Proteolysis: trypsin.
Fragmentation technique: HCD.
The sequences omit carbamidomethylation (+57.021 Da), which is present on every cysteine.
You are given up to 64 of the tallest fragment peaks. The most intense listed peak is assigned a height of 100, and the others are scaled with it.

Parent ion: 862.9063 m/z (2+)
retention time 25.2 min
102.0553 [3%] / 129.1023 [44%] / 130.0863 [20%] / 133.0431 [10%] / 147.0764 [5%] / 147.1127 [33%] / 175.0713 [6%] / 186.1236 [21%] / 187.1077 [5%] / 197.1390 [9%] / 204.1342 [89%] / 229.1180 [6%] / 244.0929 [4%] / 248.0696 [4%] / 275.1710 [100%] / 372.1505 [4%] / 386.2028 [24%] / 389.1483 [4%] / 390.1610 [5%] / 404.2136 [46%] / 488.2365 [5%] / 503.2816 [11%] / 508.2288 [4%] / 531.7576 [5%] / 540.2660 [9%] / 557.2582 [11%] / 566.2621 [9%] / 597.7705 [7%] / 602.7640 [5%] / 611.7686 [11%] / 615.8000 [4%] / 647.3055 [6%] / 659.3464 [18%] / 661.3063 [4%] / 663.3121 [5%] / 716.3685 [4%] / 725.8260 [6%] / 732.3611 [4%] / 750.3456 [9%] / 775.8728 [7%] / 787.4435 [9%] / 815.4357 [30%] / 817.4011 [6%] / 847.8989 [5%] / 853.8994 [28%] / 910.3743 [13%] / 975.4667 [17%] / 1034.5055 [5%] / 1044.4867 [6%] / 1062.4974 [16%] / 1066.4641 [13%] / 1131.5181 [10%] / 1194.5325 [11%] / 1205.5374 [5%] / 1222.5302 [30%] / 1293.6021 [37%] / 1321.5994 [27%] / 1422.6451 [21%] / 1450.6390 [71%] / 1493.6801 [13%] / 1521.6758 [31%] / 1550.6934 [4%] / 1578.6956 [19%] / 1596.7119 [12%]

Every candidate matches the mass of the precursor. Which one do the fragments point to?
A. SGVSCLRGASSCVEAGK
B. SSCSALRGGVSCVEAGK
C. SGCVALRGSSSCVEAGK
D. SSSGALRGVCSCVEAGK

D fits best. Matched b and y ion counts: 20 for A, 21 for B, 19 for C and 28 for D.

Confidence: 0.99
Marked peaks: 147.1127 (y1), 204.1342 (y2), 275.1710 (y3), 404.2136 (y4), 503.2816 (y5), 663.3121 (y6), 750.3456 (y7), 910.3743 (y8), 1066.4641 (y10), 732.3611 (y14++), 775.8728 (y15++), 175.0713 (b2), 390.1610 (b5), 659.3464 (b7), 716.3685 (b8), 815.4357 (b9), 975.4667 (b10), 488.2365 (b10++), 1062.4974 (b11), 531.7576 (b11++), 1222.5302 (b12), 611.7686 (b12++), 1321.5994 (b13), 661.3063 (b13++), 1450.6390 (b14), 725.8260 (b14++), 1521.6758 (b15), 1578.6956 (b16), 129.1023 (y1-H2O), 130.0863 (y1-NH3), 186.1236 (y2-H2O), 187.1077 (y2-NH3), 386.2028 (y4-H2O), 1205.5374 (y11-NH3), 244.0929 (b3-H2O), 372.1505 (b5-H2O), 1044.4867 (b11-H2O), 602.7640 (b12-H2O++), 147.0764 (a2), 787.4435 (a9), 1034.5055 (a11), 1194.5325 (a12), 1293.6021 (a13), 1422.6451 (a14), 1493.6801 (a15), 1550.6934 (a16), 853.8994 (p-H2O++), 229.1180 (internal VE), 248.0696 (internal CS), 389.1483 (internal CVE), 102.0553 (immonium E), 133.0431 (immonium C(cam))